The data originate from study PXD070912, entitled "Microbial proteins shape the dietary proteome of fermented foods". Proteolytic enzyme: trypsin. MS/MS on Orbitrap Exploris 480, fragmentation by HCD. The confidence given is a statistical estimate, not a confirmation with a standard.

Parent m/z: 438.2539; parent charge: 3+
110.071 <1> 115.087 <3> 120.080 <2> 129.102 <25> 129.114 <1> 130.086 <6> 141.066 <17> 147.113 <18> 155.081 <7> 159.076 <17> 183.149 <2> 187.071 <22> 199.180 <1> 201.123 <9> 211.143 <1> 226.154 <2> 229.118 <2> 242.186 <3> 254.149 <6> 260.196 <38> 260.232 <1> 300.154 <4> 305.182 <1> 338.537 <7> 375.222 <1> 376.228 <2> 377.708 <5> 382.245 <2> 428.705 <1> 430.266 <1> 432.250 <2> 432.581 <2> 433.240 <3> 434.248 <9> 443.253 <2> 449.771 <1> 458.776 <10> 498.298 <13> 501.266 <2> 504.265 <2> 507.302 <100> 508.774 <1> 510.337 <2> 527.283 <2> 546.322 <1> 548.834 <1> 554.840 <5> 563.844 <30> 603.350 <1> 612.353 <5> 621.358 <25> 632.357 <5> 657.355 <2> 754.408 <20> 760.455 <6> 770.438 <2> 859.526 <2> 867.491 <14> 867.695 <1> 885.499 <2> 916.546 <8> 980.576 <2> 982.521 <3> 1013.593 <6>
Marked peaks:
* 147.113 = y1 +K
* 260.196 = y2 +L
* 375.222 = y3 +D
* 504.265 = y4 +E
* 632.357 = y5 +K
* 760.455 = y6 +K
* 859.526 = y7 +V
* 430.266 = y7 2+
* 916.546 = y8 +G
* 458.776 = y8 2+
* 1013.593 = y9 +P
* 507.302 = y9 2+
* 338.537 = y9 3+
* 563.844 = y10 2+ +L
* 621.358 = y11 2+ +D
* 187.071 = b2 +AD
* 300.154 = b3 +L
* 527.283 = b10 2+
* 129.102 = y1-H2O
* 130.086 = y1-NH3
* 242.186 = y2-H2O
* 449.771 = y8-H2O 2+
* 498.298 = y9-H2O 2+
* 554.840 = y10-H2O 2+
* 612.353 = y11-H2O 2+
* 159.076 = a2
* 432.250 = p-H2O 3+
* 432.581 = p-NH3 3+
* 155.081 = internal PG
* 183.149 = internal LP-CO
* 201.123 = internal DL-CO
* 211.143 = internal LP
* 229.118 = internal DL
* 254.149 = internal PGV
* 382.245 = internal PGVK
* 501.266 = internal KKED
* 510.337 = internal PGVKK
Call: ADLPGVKKEDLK (prob. 0.99)
Mods: none
Formula: C58H101N15O19
Precursor error: +0.0 ppm
Matched intensity: 79%
Cleavages seen: 11 of 11
Observed mass: 1311.740 Da